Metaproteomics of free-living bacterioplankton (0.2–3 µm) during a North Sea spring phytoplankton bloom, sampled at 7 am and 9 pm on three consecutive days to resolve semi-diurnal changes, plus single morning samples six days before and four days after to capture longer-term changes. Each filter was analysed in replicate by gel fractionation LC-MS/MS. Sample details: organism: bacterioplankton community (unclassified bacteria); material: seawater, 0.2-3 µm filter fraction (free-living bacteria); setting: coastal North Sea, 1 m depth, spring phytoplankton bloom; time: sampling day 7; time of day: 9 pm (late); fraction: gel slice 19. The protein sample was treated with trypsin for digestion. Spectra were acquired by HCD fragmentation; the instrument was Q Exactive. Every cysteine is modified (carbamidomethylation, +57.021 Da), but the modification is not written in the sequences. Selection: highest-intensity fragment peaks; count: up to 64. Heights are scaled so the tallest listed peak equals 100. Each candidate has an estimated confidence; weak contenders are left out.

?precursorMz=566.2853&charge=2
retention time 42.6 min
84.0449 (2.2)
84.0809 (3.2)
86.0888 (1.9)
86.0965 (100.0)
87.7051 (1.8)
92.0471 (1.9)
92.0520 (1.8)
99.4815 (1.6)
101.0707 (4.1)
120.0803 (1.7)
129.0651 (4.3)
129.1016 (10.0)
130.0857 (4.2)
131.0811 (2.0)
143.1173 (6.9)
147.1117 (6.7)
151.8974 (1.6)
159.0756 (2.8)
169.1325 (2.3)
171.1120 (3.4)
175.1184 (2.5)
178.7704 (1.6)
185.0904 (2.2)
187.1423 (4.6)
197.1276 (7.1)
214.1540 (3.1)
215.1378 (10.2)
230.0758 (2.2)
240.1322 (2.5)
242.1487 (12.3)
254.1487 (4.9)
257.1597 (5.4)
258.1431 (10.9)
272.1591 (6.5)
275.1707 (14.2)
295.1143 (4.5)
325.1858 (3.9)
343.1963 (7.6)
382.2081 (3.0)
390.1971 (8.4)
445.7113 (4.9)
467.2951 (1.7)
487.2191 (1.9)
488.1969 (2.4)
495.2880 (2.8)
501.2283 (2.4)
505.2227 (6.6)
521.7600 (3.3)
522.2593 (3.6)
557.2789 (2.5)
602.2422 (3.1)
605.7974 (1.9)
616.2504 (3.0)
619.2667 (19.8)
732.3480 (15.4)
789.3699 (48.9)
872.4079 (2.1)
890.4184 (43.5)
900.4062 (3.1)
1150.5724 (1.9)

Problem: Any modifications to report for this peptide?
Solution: None to report.

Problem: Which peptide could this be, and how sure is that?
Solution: AGLTGLNDDQK
Estimated probability: 99%
Competing matches: none close

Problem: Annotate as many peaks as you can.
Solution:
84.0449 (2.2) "immonium Q-NH3"
84.0809 (3.2) "immonium K-NH3"
86.0888 (1.9) "unknown"
86.0965 (100.0) "immonium L/I"
87.7051 (1.8) "unknown"
92.0471 (1.9) "unknown"
92.0520 (1.8) "unknown"
99.4815 (1.6) "unknown"
101.0707 (4.1) "a2"
120.0803 (1.7) "unknown"
129.0651 (4.3) "b2"
129.1016 (10.0) "y1-H2O"
130.0857 (4.2) "y1-NH3"
131.0811 (2.0) "internal TG-CO"
143.1173 (6.9) "internal GL-CO"
147.1117 (6.7) "y1"
151.8974 (1.6) "unknown"
159.0756 (2.8) "internal TG"
169.1325 (2.3) "unknown"
171.1120 (3.4) "internal GL"
175.1184 (2.5) "unknown"
178.7704 (1.6) "unknown"
185.0904 (2.2) "unknown"
187.1423 (4.6) "internal LT-CO"
197.1276 (7.1) "internal LT-H2O"
214.1540 (3.1) "a3"
215.1378 (10.2) "internal LT"
230.0758 (2.2) "internal ND"
240.1322 (2.5) "unknown"
242.1487 (12.3) "b3"
254.1487 (4.9) "internal GLT-H2O"
257.1597 (5.4) "y2-H2O"
258.1431 (10.9) "y2-NH3"
272.1591 (6.5) "internal GLT"
275.1707 (14.2) "y2"
295.1143 (4.5) "unknown"
325.1858 (3.9) "b4-H2O"
343.1963 (7.6) "b4"
382.2081 (3.0) "b5-H2O"
390.1971 (8.4) "y3"
445.7113 (4.9) "y8++"
467.2951 (1.7) "unknown"
487.2191 (1.9) "unknown"
488.1969 (2.4) "y4-NH3"
495.2880 (2.8) "b6-H2O"
501.2283 (2.4) "unknown"
505.2227 (6.6) "y4"
521.7600 (3.3) "y10-H2O++"
522.2593 (3.6) "y10-H2O++ isotope"
557.2789 (2.5) "precursor-H2O++"
602.2422 (3.1) "y5-NH3"
605.7974 (1.9) "unknown"
616.2504 (3.0) "unknown"
619.2667 (19.8) "y5"
732.3480 (15.4) "y6"
789.3699 (48.9) "y7"
872.4079 (2.1) "y8-H2O"
890.4184 (43.5) "y8"
900.4062 (3.1) "unknown"
1150.5724 (1.9) "unknown"

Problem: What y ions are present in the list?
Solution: y1, y2, y3, y4, y5, y6, y7 and y8.

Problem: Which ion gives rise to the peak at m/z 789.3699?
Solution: The peak at m/z 789.3699 belongs to y7, i.e. the last 7 residues (GLNDDQK), charge 1+.

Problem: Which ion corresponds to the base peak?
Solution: At m/z 86.0965 the ion is immonium L/I, which denotes the immonium ion of leucine or isoleucine.

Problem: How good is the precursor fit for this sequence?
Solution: Using the theoretical m/z of 566.2857, one obtains an error of -0.6 ppm.